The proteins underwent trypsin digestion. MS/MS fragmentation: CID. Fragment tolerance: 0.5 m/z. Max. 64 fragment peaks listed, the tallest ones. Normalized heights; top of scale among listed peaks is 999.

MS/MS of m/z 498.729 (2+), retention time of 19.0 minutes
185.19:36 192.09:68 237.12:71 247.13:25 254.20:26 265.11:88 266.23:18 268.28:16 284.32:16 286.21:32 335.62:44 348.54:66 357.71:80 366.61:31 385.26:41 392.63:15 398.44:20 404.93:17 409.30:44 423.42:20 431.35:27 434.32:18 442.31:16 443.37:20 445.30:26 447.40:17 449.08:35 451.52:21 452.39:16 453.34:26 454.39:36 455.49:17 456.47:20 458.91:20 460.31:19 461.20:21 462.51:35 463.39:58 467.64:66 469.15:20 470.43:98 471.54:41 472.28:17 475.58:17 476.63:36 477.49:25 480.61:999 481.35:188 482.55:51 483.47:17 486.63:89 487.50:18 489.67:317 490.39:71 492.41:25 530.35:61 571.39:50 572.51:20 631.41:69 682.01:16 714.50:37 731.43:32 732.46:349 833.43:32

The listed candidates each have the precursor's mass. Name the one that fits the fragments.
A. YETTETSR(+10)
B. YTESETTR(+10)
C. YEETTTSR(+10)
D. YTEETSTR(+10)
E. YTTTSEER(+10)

Choose E, YTTTSEER(+10). Matches among the b and y ions: 2 for A, 7 for B, 2 for C, 6 for D and 9 for E.

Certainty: 0.99
Interpreted peaks: 185.19 is y1+, 237.12 is a2+, 247.13 is b2-H2O+, 265.11 is b2+, 357.71 is y6-H2O++, 443.37 is y3+, 489.67 is prec-H2O++, 530.35 is y4+, 631.41 is y5+, 714.50 is y6-H2O+, 732.46 is y6+, 833.43 is y7+